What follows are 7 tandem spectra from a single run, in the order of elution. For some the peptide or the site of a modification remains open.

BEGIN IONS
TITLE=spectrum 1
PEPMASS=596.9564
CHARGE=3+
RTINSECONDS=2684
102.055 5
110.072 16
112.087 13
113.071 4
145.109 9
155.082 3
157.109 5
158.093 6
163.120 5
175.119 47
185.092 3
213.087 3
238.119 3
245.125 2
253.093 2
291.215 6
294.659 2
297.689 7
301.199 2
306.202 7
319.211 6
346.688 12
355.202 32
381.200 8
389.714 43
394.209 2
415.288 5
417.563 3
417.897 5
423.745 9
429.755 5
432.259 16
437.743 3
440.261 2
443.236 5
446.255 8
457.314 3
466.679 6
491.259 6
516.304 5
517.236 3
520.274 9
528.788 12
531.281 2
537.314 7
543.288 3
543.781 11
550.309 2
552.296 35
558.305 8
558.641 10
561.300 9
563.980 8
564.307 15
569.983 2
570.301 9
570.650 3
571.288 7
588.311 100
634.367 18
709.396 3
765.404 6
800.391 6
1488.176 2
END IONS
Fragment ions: 175.12 y1 +R, 491.26 y5, 588.31 y6 +P, 294.66 y6 2+, 800.39 y8 +PD, 457.31 b2 +(+144.10)-RR, 297.69 b3 2+ +H, 709.40 b4 +D, 355.20 b4 2+, 157.11 y1-H2O, 158.09 y1-NH3, 245.13 y2-NH3, 570.30 y6-H2O, 571.29 y6-NH3, 346.69 b4-NH3 2+, 389.71 b5-H3PO4 2+, 446.26 b6-H3PO4 2+, 552.30 b8-H3PO4 2+, 155.08 PG internal, 185.09 PD-CO internal, 213.09 PD internal, 253.09 HD internal, 110.07 imm H, 112.09 imm R-NH3, 145.11 whole tag
Best match: (+144.10)-RRHDS(+79.97)LPDPGTASR
Posterior probability: 0.99
Close rivals: none
Modifications: an iTRAQ 4-plex tag on the N-terminus and phosphorylation on S5
Elemental formula: C67[13C]3H118N26[15N]O26P
Matched intensity: 61%

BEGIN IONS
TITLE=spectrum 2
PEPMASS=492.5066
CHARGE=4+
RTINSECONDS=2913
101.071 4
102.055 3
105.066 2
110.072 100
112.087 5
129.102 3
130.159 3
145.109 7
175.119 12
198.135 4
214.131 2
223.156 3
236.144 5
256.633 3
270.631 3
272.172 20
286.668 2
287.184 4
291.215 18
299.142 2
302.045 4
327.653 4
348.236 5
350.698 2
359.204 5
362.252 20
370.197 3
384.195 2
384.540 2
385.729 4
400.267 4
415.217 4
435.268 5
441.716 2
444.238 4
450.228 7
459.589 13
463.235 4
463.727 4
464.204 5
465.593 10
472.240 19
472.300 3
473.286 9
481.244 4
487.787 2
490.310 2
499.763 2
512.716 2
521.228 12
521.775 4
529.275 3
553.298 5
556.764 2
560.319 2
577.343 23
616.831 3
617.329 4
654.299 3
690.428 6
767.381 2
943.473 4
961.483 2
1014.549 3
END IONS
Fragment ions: 291.22 y1 +K(+144.10), 362.25 y2 +A, 490.31 y3 +Q, 577.34 y4 +S, 690.43 y5 +L, 464.20 b6 2+, 521.23 b7 2+ +N, 472.30 y3-H2O, 473.29 y3-NH3, 560.32 y4-NH3, 236.14 b3-H3PO4 2+, 286.67 b4-H3PO4 2+, 350.70 b5-H3PO4 2+, 415.22 b6-H3PO4 2+, 943.47 b7-H3PO4, 472.24 b7-H3PO4 2+, 512.72 b7-NH3 2+, 521.78 b8-H3PO4 2+, 101.07 imm Q, 102.06 imm E, 110.07 imm H, 112.09 imm R-NH3, 145.11 whole tag
Best match: (+144.10)-RTS(+79.97)TQENVHLSQAK(+144.10)
Posterior probability: 0.65
Close rivals: (+144.10)-RT(+79.97)STQENVHLSQAK(+144.10) (0.25); (+144.10)-RTST(+79.97)QENVHLSQAK(+144.10) (0.05)
Source protein: Membrane-bound glycerophospholipid O-acyltransferase 2 (Mboat2, Q8R3I2)
Organism: Mus musculus

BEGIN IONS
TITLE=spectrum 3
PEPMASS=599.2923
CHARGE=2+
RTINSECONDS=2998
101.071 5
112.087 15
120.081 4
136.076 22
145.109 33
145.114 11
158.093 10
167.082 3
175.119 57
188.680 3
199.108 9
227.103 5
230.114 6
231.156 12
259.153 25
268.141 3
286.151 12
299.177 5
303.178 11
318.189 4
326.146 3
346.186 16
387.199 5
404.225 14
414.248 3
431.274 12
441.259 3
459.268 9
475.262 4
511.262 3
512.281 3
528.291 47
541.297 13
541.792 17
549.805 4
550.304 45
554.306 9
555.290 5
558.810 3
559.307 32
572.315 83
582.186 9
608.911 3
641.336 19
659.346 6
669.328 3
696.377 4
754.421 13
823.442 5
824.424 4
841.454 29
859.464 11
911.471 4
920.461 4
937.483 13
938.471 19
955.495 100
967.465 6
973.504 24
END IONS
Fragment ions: 175.12 y1 +R, 303.18 y2 +Q, 404.23 y3 +T, 475.26 y4 +A, 572.32 y5 +P, 259.15 b1 +(+144.10)-N, 346.19 b2 +S, 459.27 b3 +L, 158.09 y1-NH3, 286.15 y2-NH3, 387.20 y3-NH3, 554.31 y5-H2O, 555.29 y5-NH3, 641.34 y6-H3PO4, 754.42 y7-H3PO4, 841.45 y8-H3PO4, 441.26 b3-H2O, 528.29 b4-H3PO4, 696.38 b6-H3PO4, 231.16 a1, 318.19 a2, 431.27 a3, 550.30 precursor-H3PO4 2+, 230.11 TQ internal, 101.07 imm Q, 112.09 imm R-NH3, 145.11 whole tag
Best match: (+144.10)-NSLS(+79.97)PATQR
Posterior probability: 0.99
Close rivals: none
Modifications: an iTRAQ 4-plex tag on the N-terminus and phosphorylation on S4
Elemental formula: C43[13C]3H81N15[15N]O19P
Matched intensity: 59%
Source protein: Leiomodin-1 (Lmod1, Q8BVA4)
Organism: Mus musculus

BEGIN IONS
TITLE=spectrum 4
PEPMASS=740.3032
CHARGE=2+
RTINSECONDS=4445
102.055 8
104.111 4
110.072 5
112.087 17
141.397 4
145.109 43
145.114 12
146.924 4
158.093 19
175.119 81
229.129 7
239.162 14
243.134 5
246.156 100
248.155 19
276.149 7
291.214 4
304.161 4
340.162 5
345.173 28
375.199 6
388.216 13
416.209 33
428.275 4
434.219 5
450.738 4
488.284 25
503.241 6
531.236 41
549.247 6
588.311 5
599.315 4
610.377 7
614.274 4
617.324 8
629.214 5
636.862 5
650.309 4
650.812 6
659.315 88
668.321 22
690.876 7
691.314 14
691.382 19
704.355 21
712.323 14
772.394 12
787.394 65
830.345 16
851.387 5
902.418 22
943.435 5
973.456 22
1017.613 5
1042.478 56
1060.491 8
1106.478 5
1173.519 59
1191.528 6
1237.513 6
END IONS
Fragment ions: 175.12 y1 +R, 246.16 y2 +A, 375.20 y3 +E, 488.28 y4 +I, 617.32 y5 +E, 704.36 y6 +S, 851.39 y7 +M(+15.99), 276.15 b1 +(+144.10)-M, 629.21 b4 +S(+79.97)AD, 158.09 y1-NH3, 229.13 y2-NH3, 599.32 y5-H2O, 787.39 y7-CH4SO, 902.42 y8-CH4SO, 973.46 y9-CH4SO, 1106.48 y10-H3PO4, 345.17 b2-H3PO4, 416.21 b3-H3PO4, 531.24 b4-H3PO4, 248.16 a1, 691.31 precursor-H3PO4 2+, 243.13 EI internal, 102.06 imm E, 112.09 imm R-NH3, 145.11 whole tag
Best match: (+144.10)-MS(+79.97)ADM(+15.99)SEIEAR
Posterior probability: 0.99
Close rivals: none
Modifications: an iTRAQ 4-plex tag on the N-terminus, phosphorylation on S2 and oxidation on M5
Elemental formula: C52[13C]3H95N15[15N]O25PS2
Matched intensity: 58%
Source protein: Mitogen-activated protein kinase kinase kinase 7 (Map3k7, Q62073)
Organism: Mus musculus

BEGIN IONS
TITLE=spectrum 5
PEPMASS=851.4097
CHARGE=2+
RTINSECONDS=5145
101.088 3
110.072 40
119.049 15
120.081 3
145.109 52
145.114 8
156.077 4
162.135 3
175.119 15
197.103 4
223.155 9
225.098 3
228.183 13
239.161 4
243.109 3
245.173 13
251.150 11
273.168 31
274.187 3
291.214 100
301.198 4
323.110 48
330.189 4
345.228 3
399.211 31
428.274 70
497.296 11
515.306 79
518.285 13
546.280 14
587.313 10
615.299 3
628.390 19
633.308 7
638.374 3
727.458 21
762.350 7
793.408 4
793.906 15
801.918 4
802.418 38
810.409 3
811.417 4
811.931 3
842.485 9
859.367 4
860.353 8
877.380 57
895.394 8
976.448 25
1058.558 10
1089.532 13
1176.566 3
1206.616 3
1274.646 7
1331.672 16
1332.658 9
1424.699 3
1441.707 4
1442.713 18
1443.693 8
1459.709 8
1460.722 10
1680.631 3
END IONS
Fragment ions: 291.21 y1 +K(+144.10), 428.27 y2 +H, 515.31 y3 +S, 628.39 y4 +I, 727.46 y5 +V, 842.49 y6 +D, 1058.56 y8 +SE, 273.17 b1 +(+144.10)-Q, 330.19 b2 +G, 274.19 y1-NH3, 497.30 y3-H2O, 1274.65 y10-H3PO4, 1331.67 y11-H3PO4, 399.21 b3-H3PO4, 546.28 b4-H3PO4, 633.31 b5-H3PO4, 762.35 b6-H3PO4, 877.38 b7-H3PO4, 976.45 b8-H3PO4, 1089.53 b9-H3PO4, 1176.57 b10-H3PO4, 245.17 a1, 802.42 precursor-H3PO4 2+, 197.10 SH-CO internal, 225.10 SH internal, 110.07 imm H, 120.08 imm F, 145.11 whole tag
Best match: (+144.10)-QGS(+79.97)FSEDVISHK(+144.10)
Posterior probability: 0.99
Close rivals: none
Modifications: an iTRAQ 4-plex tag on the N-terminus, phosphorylation on S3 and an iTRAQ 4-plex tag on K12
Elemental formula: C65[13C]6H113N18[15N]2O26P
Matched intensity: 70%
Source protein: Microtubule-actin cross-linking factor 1, isoforms 1/2/3/4 (Macf1, Q9QXZ0)
Organism: Mus musculus

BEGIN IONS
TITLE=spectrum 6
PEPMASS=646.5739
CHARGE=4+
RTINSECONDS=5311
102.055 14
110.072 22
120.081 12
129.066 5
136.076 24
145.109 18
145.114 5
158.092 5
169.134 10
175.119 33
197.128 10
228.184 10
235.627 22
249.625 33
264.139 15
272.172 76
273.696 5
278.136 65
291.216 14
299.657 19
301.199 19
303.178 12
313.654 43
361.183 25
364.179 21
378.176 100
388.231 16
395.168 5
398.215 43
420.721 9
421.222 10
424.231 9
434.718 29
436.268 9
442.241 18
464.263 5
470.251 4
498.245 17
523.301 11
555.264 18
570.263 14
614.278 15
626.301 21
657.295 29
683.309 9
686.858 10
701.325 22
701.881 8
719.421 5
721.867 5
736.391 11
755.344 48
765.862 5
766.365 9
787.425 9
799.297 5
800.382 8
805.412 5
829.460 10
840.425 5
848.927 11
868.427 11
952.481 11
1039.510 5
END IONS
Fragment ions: 175.12 y1 +R, 272.17 y2 +P, 799.30 y7, 361.18 b2 +(+144.10)-TD, 498.25 b3 +H, 249.63 b3 2+, 555.26 b4 +G, 278.14 b4 2+, 626.30 b5 +A, 313.65 b5 2+, 755.34 b6 +E, 378.18 b6 2+, 868.43 b7 +I, 434.72 b7 2+, 701.88 b10 2+ +VYK(+144.10), 158.09 y1-NH3, 442.24 y4-H3PO4, 701.33 y7-H3PO4, 800.38 y8-H3PO4, 736.39 b11-H2O 2+, 470.25 a3, 129.07 GA internal, 169.13 PV-CO internal, 197.13 PV internal, 395.17 HGAE internal, 436.27 YK(+144.10) internal, 523.30 YK(+144.10)S internal, 102.06 imm E, 110.07 imm H, 136.08 imm Y, 145.11 whole tag
Best match: (+144.10)-TDHGAEIVYK(+144.10)SPVVSGDTS(+79.97)PR
Posterior probability: 0.90
Close rivals: (+144.10)-TDHGAEIVYK(+144.10)SPVVSGDT(+79.97)SPR (0.10)
Modifications: an iTRAQ 4-plex tag on the N-terminus, an iTRAQ 4-plex tag on K10 and phosphorylation on S19
Elemental formula: C103[13C]6H176N29[15N]2O39P
Matched intensity: 65%
Source protein: Microtubule-associated protein tau (Mapt, P10637)
Organism: Mus musculus

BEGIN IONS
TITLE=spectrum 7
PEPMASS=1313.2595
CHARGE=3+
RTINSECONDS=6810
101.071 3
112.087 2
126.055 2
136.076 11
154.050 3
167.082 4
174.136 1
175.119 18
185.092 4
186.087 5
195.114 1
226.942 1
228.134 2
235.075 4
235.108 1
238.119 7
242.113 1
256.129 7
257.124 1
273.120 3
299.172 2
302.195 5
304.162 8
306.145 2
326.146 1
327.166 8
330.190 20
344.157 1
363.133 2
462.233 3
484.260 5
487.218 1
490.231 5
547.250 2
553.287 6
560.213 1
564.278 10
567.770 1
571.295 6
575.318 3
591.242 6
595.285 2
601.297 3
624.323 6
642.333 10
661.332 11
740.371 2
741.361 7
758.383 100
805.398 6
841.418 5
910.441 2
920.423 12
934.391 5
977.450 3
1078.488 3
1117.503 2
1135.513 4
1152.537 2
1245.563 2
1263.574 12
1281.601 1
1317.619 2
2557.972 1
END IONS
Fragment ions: 175.12 y1 +R, 304.16 y2 +E, 564.28 y4 +PY, 661.33 y5 +P, 758.38 y6 +P, 330.19 b2 +(+144.10)-GQ, 484.26 b4 +PG, 571.30 b5 +S, 642.33 b6 +A, 805.40 b7 +Y, 920.42 b8 +D, 977.45 b9 +G, 1078.49 b10 +T, 1135.51 b11 +G, 1263.57 b12 +Q, 547.25 y4-NH3, 740.37 y6-H2O, 741.36 y6-NH3, 841.42 y7-H3PO4, 553.29 b5-H2O, 624.32 b6-H2O, 1117.50 b11-H2O, 1245.56 b12-H2O, 174.14 a1, 302.20 a2, 167.08 PS-H2O internal, 185.09 PS internal, 186.09 GQ internal, 195.11 PP internal, 228.13 GAV internal, 235.08 SM(+15.99) internal, 235.11 AY internal, 238.12 PSA-H2O internal, 242.11 PGS internal, 256.13 PSA internal, 257.12 QGA internal, 273.12 SQG internal, 299.17 GAVA internal, 306.15 AAY internal, 327.17 PSAA internal, 344.16 GTGQ internal, 363.13 M(+15.99)SQ internal, 487.22 PPYE internal, 490.23 PSAAY internal, 591.24 PGSAYD internal, 101.07 imm Q, 112.09 imm R-NH3, 136.08 imm Y
Best match: (+144.10)-GQPGSAYDGTGQPSAAYLSM(+15.99)SQGAVANANST(+79.97)PPPYER
Posterior probability: 0.75
Close rivals: none

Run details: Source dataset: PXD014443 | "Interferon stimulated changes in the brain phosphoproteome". Species of origin: Mus musculus. The sample: material: primary astrocytes; extract: singly phosphorylated peptides; fraction: 2. Proteins were digested with trypsin. Measured on Q Exactive.